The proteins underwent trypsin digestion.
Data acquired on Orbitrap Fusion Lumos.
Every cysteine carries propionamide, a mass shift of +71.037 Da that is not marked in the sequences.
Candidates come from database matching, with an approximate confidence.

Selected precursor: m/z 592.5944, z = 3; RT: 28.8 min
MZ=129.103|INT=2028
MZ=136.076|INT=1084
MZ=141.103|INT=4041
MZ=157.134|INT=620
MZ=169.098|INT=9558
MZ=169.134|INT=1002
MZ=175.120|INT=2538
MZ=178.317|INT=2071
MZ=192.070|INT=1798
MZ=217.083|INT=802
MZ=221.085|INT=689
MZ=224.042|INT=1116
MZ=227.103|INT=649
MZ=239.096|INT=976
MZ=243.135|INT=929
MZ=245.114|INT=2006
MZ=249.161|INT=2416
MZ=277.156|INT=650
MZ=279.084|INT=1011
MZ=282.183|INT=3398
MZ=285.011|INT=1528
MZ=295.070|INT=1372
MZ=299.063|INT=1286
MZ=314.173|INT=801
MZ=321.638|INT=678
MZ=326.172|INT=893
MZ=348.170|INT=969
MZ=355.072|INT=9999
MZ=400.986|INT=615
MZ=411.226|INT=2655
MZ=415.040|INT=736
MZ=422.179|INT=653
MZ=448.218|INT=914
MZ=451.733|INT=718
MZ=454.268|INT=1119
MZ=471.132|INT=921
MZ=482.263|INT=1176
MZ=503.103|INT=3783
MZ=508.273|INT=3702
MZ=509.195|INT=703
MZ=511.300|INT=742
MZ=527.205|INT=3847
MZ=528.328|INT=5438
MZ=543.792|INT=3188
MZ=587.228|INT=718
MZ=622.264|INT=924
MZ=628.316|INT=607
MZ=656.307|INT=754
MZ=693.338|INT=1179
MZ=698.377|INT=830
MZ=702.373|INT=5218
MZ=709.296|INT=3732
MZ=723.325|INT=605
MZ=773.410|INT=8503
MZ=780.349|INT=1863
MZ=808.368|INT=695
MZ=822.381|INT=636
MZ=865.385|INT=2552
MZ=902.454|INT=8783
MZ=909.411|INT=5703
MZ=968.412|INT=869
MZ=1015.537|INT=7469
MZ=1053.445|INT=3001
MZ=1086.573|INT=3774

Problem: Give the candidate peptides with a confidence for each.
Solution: HGASCPVGMGVSCSADR
Estimated confidence: high, 99%

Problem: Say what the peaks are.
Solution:
mz,ion
175.120,y1
448.218,y4
622.264,y5
709.296,y6
808.368,y7
865.385,y8
1053.445,y10
527.205,b5
723.325,b7
780.349,b8
968.412,b10
509.195,b5-H2O

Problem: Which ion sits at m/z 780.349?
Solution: m/z 780.349 corresponds to b8, i.e. the first 8 residues (HGASCPVG), charge 1+.

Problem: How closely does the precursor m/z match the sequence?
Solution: From the calculated m/z, 592.5922, an error of +3.6 ppm follows.

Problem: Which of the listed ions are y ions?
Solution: y1, y4, y5, y6, y7, y8 and y10.

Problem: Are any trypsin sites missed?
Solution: Zero.